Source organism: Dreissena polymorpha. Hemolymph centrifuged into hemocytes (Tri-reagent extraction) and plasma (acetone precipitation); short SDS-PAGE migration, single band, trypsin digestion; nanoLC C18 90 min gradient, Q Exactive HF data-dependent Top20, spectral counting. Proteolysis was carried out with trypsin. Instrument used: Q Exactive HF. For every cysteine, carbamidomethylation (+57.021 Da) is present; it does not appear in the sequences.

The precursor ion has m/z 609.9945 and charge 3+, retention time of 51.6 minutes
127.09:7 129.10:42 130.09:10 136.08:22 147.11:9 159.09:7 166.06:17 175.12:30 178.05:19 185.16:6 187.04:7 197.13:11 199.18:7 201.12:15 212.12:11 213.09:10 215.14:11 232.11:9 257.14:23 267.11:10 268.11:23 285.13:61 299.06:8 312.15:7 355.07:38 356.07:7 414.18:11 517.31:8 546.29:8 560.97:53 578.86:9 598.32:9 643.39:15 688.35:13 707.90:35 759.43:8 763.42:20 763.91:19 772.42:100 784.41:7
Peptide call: FHEEEIKRLEASLAR [99%]
Modified residues: none
Chemical formula: C80H130N24O25
Calculated mass: 1826.9639 Da
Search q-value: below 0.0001
Protein match: ATP synthase F1 subunit epsilon (DPMN_183080, A0A9D4DGW9)
Observed mass: 1826.962 Da
Order taken from the database: I6-R8, L9-E10, A11-A14
Identified fragments:
| m/z | ion |
|---|---|
| 175.12 | y1 |
| 201.12 | int. SL |
| 257.14 | a2 |
| 267.11 | int. HE |
| 285.13 | b2 |
| 414.18 | b3 |
| 517.31 | y5 |
| 560.97 | y14(3+) |
| 578.86 | y10(2+) |
| 643.39 | y11(2+) |
| 707.90 | y12(2+) |
| 759.43 | y7 |
| 763.42 | y13-H2O(2+) |
| 763.91 | y13-NH3(2+) |
| 772.42 | y13(2+) |